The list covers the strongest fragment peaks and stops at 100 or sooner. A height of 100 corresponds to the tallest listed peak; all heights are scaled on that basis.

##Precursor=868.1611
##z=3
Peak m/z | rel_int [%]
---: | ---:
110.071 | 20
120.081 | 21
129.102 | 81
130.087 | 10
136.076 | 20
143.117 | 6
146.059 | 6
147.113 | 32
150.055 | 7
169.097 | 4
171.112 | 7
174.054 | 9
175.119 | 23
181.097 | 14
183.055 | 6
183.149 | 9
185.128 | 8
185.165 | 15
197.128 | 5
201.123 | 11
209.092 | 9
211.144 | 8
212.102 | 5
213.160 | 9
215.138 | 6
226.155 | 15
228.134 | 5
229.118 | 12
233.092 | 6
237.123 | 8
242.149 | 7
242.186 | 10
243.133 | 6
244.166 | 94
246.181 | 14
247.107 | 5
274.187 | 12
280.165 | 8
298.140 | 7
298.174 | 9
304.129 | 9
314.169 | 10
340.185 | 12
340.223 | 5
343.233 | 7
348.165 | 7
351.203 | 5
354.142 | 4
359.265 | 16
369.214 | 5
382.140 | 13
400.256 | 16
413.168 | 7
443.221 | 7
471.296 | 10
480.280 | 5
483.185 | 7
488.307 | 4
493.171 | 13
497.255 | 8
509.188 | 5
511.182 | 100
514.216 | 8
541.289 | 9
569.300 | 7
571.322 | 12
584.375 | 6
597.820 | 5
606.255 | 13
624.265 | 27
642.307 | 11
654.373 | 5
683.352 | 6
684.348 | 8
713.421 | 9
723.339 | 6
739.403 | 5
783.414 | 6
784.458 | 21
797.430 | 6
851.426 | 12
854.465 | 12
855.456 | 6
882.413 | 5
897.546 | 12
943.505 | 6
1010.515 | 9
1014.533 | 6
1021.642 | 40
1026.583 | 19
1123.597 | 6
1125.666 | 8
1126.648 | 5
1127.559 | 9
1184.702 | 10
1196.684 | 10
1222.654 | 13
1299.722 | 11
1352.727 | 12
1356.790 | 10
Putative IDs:
1. VIKPAEDTPLSALAAVELAEIAGVPK (firm)
Molecular formula: C118H200N28O37 | Precursor error: -0.6 ppm | Bond coverage: 15 of 25 | Stretches of unproven order: V1-I2, K3-T8, P9-A12, L13-A14
Peak labels:
mz,ion
147.113,y1
244.166,y2
343.233,y3
400.256,y4
471.296,y5
584.375,y6
713.421,y7
784.458,y8
897.546,y9
1026.583,y10
1125.666,y11
1196.684,y12
213.160,b2
854.465,b8
1222.654,b12
129.102,y1-H2O
130.087,y1-NH3
226.155,y2-H2O
211.144,b4-NH3++
185.165,a2
228.134,internal AGV
242.149,internal AAV
280.165,internal PLS-H2O
298.140,internal PAE
298.174,internal PLS
314.169,internal ELA
369.214,internal PLSA
413.168,internal PAED
514.216,internal PAEDT

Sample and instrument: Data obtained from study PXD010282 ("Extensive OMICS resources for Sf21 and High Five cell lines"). The study covers Spodoptera frugiperda and Trichoplusia ni. Conditions of this sample: strain: Sf21; material: cells; extract: tryptic peptides, high pH reversed-phase prefractionated; method: MaxQuant Andromeda peak list, HCD FTMS. The proteins underwent trypsin digestion. Where isotope peaks gave a fragment's charge, it was converted to its singly charged m/z.